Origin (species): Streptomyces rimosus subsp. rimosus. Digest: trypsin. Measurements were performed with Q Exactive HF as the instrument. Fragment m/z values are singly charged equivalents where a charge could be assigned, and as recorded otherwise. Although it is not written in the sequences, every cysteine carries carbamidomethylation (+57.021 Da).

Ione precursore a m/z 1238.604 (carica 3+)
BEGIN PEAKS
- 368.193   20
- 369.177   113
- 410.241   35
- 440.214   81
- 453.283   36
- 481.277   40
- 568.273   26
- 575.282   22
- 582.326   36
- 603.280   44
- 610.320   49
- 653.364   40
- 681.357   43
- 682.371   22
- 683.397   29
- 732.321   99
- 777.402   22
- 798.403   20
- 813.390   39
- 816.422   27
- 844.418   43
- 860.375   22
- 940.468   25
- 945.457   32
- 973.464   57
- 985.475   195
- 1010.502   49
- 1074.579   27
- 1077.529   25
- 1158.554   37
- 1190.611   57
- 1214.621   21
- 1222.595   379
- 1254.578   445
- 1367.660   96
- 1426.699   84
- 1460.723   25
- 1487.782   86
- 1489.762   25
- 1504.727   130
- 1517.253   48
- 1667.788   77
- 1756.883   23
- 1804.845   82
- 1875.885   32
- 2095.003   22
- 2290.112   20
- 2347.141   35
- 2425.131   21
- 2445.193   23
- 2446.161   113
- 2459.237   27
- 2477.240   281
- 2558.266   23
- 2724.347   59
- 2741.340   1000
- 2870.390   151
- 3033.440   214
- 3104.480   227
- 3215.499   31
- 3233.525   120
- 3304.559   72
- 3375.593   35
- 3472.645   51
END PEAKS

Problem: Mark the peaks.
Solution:
369.18 internal PAAE
410.24 b5+
440.21 internal PAAEA
453.28 a6+
481.28 b6+
582.33 a7+
603.28 internal PAAEAY
610.32 b7+
653.36 a8+
681.36 b8+
813.39 y7+
816.42 a9+
844.42 b9+
973.46 b10+
985.48 y9+
1222.60 y23++
1254.58 y12+
1367.66 b14+
1426.70 y27-H2O++
1504.73 y14+
1517.25 y28++
1667.79 y15+
1804.85 y16+
1875.89 y17+
2290.11 y21+
2347.14 b23+
2724.35 y26-NH3+
2741.34 y26+
2870.39 y27+
3033.44 y28+
3104.48 y29+
3215.50 y30-H2O+
3233.53 y30+
3304.56 y31+
3375.59 y32+
3472.65 y33+

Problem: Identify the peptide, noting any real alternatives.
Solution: AGLPAAEAYEPSLPGPVFAAHYHLPGDATGPYTYGR
Estimated confidence: confident, 99%
Other candidates: none in contention

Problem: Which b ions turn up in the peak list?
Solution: b5, b6, b7, b8, b9, b10, b14 and b23.